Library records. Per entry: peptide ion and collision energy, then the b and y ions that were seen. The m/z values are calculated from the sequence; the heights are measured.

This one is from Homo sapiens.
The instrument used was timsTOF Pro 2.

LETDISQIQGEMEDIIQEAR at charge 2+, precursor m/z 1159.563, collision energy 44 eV
344.182 81 b(3)
375.199 93 y(3)
572.293 85 b(5)
616.341 29 y(5)
729.425 56 y(6)
900.467 100 b(8)
973.495 27 y(8)
1028.526 30 b(9)
1290.599 53 y(11)
1418.658 74 y(12)
1589.700 58 b(14)

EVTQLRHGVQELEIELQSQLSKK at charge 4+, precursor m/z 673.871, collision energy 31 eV
330.166 50 b(3)
461.249 74 b(8)++
466.282 69 y(8)++
475.324 55 y(4)
510.783 82 b(9)++
571.309 7 b(5)
574.812 42 b(10)++
587.346 39 y(10)++
603.382 49 y(5)
639.333 88 b(11)++
651.867 81 y(11)++
690.414 95 y(6)
695.875 72 b(12)++
727.410 9 b(6)
760.397 100 b(13)++
772.930 28 y(13)++
816.939 88 b(14)++
818.473 45 y(7)
836.959 31 y(14)++
864.469 35 b(7)
881.460 26 b(15)++
915.004 54 y(16)++
921.490 26 b(8)
931.557 9 y(8)
938.002 9 b(16)++
1002.031 81 b(17)++
1060.600 17 y(9)
1061.584 33 y(18)++
1173.684 26 y(10)
1390.744 19 b(12)

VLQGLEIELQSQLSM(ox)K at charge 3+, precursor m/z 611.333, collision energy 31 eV
213.160 6 b(2)
341.218 31 b(3)
381.180 70 y(3)
398.240 26 b(4)
494.264 23 y(4)
511.324 21 b(5)
596.816 26 y(10)++
622.323 21 y(5)
640.366 100 b(6)
709.355 83 y(6)
753.451 29 b(7)
810.419 27 y(14)++
837.413 57 y(7)
882.493 39 b(8)
950.498 41 y(8)
1079.540 11 y(9)
1123.636 9 b(10)

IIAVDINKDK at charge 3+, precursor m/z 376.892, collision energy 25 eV
262.140 60 y(2)
366.698 61 y(6)++
390.235 45 y(3)
416.232 60 y(7)++
504.278 66 y(4)
512.308 8 b(5)
617.362 12 y(5)
732.389 100 y(6)
831.457 20 y(7)
902.494 45 y(8)

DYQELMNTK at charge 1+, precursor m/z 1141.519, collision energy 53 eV
493.244 50 y(4)
536.199 100 b(4)
606.328 52 y(5)
649.283 78 b(5)
735.371 49 y(6)
780.323 12 b(6)
863.429 28 y(7)
894.366 47 b(7)
995.414 26 b(8)
1026.492 71 y(8)

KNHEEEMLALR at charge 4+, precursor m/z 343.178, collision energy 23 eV
255.127 100 b(4)++
359.240 78 y(3)
380.204 61 b(3)
384.170 86 b(6)++
472.324 68 y(4)
509.247 68 b(4)
603.365 53 y(5)
638.289 91 b(5)
767.332 75 b(6)
898.372 91 b(7)

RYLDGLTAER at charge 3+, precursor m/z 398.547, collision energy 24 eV
303.156 100 b(5)++
304.162 41 y(2)
320.172 38 b(2)
375.199 99 y(3)
433.256 61 b(3)
476.246 63 y(4)
548.283 62 b(4)
589.330 14 y(5)
605.304 89 b(5)
646.352 29 y(6)
718.388 35 b(6)

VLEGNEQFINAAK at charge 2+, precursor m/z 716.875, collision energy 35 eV
213.160 12 b(2)
218.150 37 y(2)
289.187 21 y(3)
342.202 33 b(3)
399.224 12 b(4)
403.230 21 y(4)
513.267 11 b(5)
516.314 41 y(5)
642.309 27 b(6)
663.382 35 y(6)
770.368 47 b(7)
791.441 60 y(7)
917.436 22 b(8)
920.484 4 y(8)
1030.520 23 b(9)
1034.526 42 y(9)
1091.548 49 y(10)
1215.600 26 b(11)
1220.591 100 y(11)
1286.638 31 b(12)
1333.675 21 y(12)

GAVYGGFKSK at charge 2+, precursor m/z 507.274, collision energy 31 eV
362.240 30 y(3)
391.198 27 b(4)
505.241 10 b(6)
509.308 24 y(4)
566.330 33 y(5)
623.351 54 y(6)
652.309 11 b(7)
786.414 100 y(7)
885.483 29 y(8)

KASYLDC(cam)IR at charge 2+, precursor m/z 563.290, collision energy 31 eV
287.171 37 b(3)
448.234 47 y(3)
450.235 33 b(4)
563.261 51 y(4)
563.319 26 b(5)
676.345 100 y(5)
678.346 23 b(6)
838.376 14 b(7)
839.408 27 y(6)
926.440 66 y(7)
951.460 20 b(8)
997.477 64 y(8)

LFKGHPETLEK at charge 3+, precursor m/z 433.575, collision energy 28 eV
276.155 39 y(2)
358.695 40 y(6)++
389.239 18 y(3)
455.735 46 y(8)++
455.743 26 b(8)++
490.287 12 y(4)
583.335 52 b(5)
593.317 52 y(10)++
619.330 13 y(5)
716.383 100 y(6)
910.463 63 y(8)
910.478 60 b(8)